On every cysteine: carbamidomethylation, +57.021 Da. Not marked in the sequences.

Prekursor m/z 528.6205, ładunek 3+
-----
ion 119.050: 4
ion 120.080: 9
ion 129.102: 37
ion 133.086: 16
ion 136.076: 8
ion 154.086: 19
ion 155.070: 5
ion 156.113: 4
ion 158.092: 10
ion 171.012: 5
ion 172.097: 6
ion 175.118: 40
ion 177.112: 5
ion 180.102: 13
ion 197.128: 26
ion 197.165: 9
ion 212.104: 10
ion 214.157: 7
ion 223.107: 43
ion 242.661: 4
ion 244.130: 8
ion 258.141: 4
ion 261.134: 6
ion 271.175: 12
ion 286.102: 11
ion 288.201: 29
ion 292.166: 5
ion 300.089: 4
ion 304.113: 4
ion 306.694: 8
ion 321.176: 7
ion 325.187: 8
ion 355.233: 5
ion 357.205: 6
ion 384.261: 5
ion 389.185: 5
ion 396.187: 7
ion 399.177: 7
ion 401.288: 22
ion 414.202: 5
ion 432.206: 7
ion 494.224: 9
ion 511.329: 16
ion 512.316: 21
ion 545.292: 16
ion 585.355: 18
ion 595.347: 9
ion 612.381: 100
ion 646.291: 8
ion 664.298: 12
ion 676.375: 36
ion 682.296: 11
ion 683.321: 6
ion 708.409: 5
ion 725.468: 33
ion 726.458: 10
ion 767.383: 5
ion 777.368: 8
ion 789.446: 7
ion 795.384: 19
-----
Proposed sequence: SYKDSTLIM[+15.9949]QLLR
Confidence in the match: high, 99%
Alternatives: none in contention
Elemental formula: C69H118N18O22S; Precursor error: +0.5 ppm; Backbone bonds with an ion: 7 of 12; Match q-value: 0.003; Neutral mass: 1582.840 Da; Order not shown by the fragments: S1-D4, S5-T6, M9-Q10
Labelled peaks:
* 175.118 = y1 +R
* 288.201 = y2 +L
* 401.288 = y3 +L
* 676.375 = y5 +M[+15.9949]Q
* 494.224 = b4
* 682.296 = b6 +ST
* 795.384 = b7 +L
* 158.092 = y1-NH3
* 271.175 = y2-NH3
* 384.261 = y3-NH3
* 511.329 = y4-H2O
* 512.316 = y4-NH3
* 612.381 = y5-CH4SO
* 725.468 = y6-CH4SO
* 664.298 = b6-H2O
* 777.368 = b7-H2O
* 389.185 = b7-H2O^2
* 223.107 = a2
* 286.102 = internal DST-H2O
* 304.113 = internal DST
* 355.233 = internal QLL
* 432.206 = internal KDST
* 136.076 = imm. Y

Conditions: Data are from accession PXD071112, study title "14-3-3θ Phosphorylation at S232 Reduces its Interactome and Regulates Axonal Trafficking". Source organism: Mus musculus. The sample: material: cerebral cortex; genotype: Cre control; sex: male; time: 3 months of age; extract: anti-14-3-3θ immunoprecipitation. The digesting enzyme was trypsin. The mass spectrometer used was LTQ Orbitrap Velos, with HCD as the fragmentation method.